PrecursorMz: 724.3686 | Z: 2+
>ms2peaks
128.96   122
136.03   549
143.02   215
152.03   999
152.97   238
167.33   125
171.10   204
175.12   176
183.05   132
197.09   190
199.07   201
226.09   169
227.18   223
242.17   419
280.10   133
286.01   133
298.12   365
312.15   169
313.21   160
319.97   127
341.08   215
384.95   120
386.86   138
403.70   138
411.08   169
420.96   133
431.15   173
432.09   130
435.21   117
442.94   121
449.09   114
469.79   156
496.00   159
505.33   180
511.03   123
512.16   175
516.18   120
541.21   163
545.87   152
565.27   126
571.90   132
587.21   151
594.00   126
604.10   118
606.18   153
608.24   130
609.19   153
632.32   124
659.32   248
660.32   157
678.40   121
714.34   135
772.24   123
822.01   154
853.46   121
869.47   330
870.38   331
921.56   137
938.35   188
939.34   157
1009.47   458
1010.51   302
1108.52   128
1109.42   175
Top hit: AAVVAS[Phospho]PLLDQQR
Estimated confidence: 99%
Modified residues: phosphorylation on S6
Theoretical neutral mass: 1446.7232 Da
Mass error: -0.4 ppm
Share of listed intensity explained: 24%
Bonds covered: 8 of 12
Source protein: Zinc finger CCCH domain-containing protein 13 (Zc3h13, E9Q784)
Peak assignments: {"1009.47": "y9-H3PO4", "242.17": "b3", "869.47": "y7", "1010.51": "y9-H3PO4 isotope", "659.32": "y5", "143.02": "b2", "341.08": "b4", "175.12": "y1", "431.15": "y3", "386.86": "y6 2+", "1108.52": "y10-H3PO4", "435.21": "y7 2+"}

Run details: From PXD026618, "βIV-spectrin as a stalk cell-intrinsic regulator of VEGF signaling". The sample was taken from Mus musculus. Run on Orbitrap Fusion Lumos. Fragments were measured at unit resolution, so match them within 0.5 m/z.